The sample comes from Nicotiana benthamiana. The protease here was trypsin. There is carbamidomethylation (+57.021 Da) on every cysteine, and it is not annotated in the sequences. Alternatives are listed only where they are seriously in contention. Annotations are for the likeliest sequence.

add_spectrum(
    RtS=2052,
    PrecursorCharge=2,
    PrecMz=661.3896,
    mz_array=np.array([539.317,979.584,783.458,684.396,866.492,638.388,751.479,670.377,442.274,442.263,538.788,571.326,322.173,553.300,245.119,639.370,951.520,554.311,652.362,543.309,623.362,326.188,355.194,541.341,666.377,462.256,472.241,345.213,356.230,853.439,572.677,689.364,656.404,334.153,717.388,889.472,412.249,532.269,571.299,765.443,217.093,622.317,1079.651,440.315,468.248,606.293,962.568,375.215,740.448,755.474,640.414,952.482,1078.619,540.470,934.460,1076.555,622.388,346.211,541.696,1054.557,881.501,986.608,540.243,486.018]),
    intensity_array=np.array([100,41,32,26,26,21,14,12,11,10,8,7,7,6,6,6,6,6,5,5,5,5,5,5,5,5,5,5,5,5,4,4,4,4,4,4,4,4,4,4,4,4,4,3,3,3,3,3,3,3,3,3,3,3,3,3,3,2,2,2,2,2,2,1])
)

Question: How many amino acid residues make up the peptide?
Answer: The peptide has 13 residues.

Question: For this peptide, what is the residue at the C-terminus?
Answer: Lysine, K.

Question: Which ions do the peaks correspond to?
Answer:
| m/z | ion |
|---|---|
| 539.317 | y5+ |
| 979.584 | y9+ |
| 783.458 | b8+ |
| 684.396 | b7+ |
| 866.492 | y8+ |
| 638.388 | y6+ |
| 751.479 | y7+ |
| 442.263 | y4+ |
| 553.300 | b6-H2O+ |
| 543.309 | a6+ |
| 666.377 | b7-H2O+ |
| 345.213 | y3+ |
| 571.299 | b6+ |
| 765.443 | b8-H2O+ |
| 962.568 | y9-NH3+ |

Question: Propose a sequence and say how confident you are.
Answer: SGVVLDLVPPPTK
Estimated probability: 99%

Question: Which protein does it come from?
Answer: Oxysterol-binding protein-related protein 3A (LOC104231107, A0A1U7WQY6, Nicotiana sylvestris), residues 222 to 234 (not unique: other genes encoding it, 2).

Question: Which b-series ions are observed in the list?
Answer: b6, b7 and b8.

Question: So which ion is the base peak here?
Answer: m/z 539.317 is due to y5+, that is, the last 5 residues (PPPTK), charge 1+.